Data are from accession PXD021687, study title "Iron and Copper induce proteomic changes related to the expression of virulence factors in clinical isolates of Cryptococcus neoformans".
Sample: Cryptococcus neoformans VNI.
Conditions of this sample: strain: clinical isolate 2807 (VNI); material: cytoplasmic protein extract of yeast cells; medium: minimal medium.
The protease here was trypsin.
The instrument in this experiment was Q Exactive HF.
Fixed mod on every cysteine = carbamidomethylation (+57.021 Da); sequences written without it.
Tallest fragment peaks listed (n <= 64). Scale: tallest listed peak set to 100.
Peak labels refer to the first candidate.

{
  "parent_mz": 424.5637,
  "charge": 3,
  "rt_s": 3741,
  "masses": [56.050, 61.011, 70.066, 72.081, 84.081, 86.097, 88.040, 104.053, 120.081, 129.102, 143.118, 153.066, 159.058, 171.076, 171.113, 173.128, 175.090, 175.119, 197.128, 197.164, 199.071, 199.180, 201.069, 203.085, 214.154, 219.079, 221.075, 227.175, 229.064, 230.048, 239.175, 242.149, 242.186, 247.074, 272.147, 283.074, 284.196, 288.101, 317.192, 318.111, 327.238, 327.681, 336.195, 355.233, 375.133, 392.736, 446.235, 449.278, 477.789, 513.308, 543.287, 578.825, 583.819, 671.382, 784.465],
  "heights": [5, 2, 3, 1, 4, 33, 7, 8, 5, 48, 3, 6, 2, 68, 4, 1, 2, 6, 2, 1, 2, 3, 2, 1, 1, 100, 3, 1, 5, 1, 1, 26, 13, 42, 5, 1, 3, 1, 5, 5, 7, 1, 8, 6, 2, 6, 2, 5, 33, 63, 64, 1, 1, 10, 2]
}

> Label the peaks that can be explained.
175.119 y1 | 317.192 y3 | 446.235 y4 | 543.287 y5 | 272.147 y5++ | 671.382 y6 | 336.195 y6++ | 784.465 y7 | 392.736 y7++ | 449.278 y8++ | 477.789 y9++ | 513.308 y10++ | 578.825 y11++ | 247.074 b2 | 318.111 b3 | 375.133 b4 | 327.681 y6-NH3++ | 229.064 b2-H2O | 88.040 a1 | 219.079 a2 | 143.118 int. GL-CO | 171.113 int. GL | 175.090 int. MA-CO | 199.180 int. LL-CO | 203.085 int. MA | 227.175 int. LL | 242.149 int. AGL | 242.186 int. LK | 284.196 int. GLL | 355.233 int. AGLL | 70.066 immonium P | 84.081 immonium K-NH3 | 86.097 immonium L/I | 104.053 immonium M

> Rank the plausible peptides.
DMAGLLKPEAAR (confidence 99%)

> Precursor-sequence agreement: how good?
The calculated m/z equals 424.5641; accordingly, the error equals -0.9 ppm.